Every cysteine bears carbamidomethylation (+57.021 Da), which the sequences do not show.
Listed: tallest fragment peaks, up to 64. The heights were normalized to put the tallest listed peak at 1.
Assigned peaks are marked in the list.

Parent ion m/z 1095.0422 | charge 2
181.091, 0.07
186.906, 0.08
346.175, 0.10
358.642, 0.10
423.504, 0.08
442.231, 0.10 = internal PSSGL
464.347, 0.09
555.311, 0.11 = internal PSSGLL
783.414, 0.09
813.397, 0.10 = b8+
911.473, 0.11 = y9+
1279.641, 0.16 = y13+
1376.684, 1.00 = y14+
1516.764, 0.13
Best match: EEPSSGLLPPPSSPMPSPTPGK
Confidence in the match: weak

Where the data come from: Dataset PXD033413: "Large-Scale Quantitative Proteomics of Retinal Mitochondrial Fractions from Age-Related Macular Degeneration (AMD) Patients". The sample was prepared from Homo sapiens. Sample details: material: retinal pigment epithelium, organelle-enriched fraction; clinical group: early AMD (Minnesota Grading System stage 2). The sample was digested using trypsin. Note that the instrument was Orbitrap Fusion Lumos.